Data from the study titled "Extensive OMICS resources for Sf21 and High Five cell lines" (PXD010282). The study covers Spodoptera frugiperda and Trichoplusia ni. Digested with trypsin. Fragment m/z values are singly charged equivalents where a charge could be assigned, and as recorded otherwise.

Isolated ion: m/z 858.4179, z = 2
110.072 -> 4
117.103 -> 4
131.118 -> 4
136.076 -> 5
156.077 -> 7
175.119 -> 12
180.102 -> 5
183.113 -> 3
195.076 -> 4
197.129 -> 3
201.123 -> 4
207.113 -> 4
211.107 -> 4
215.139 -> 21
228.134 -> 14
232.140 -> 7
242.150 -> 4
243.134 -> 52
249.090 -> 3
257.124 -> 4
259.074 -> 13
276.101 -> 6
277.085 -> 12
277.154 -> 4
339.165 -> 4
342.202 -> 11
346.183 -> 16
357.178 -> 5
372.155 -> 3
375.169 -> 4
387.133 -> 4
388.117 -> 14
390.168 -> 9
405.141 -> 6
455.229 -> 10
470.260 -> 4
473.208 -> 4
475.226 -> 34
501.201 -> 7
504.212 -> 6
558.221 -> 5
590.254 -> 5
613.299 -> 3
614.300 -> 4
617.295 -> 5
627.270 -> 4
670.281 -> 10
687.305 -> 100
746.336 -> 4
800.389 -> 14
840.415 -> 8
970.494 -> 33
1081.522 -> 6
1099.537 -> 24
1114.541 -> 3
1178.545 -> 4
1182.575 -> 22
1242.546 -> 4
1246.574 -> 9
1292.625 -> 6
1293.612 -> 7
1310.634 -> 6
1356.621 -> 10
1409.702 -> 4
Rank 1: LEVQM[Oxidation]EIGLPDENGR [0.99]
PTMs: oxidation on M5; Theoretical neutral mass: 1714.8196 Da; Cleavages seen: 12 of 14; Observed mass: 1714.821 Da
Peak labels:
175.119	y1+
215.139	a2+
228.134	int. VQ
232.140	y2+
243.134	b2+
249.090	int. M[Oxidation]E-CO
259.074	int. M[Oxidation]E-H2O
276.101	int. QM[Oxidation]
277.085	int. M[Oxidation]E
339.165	int. EVQ-H2O
342.202	b3+
346.183	y3+
357.178	int. EVQ
375.169	int. VQM[Oxidation]
387.133	int. QM[Oxidation]E-H2O
390.168	int. M[Oxidation]EI
405.141	int. QM[Oxidation]E
470.260	b4+
475.226	y4+
504.212	int. EVQM[Oxidation]
590.254	y5+
617.295	b5+
670.281	y6-NH3+
687.305	y6+
746.336	b6+
800.389	y7+
970.494	y9+
1081.522	y10-H2O+
1099.537	y10+
1182.575	y11-CH4SO+
1246.574	y11+
1310.634	y12-CH4SO+
1356.621	y12-H2O+
1409.702	y13-CH4SO+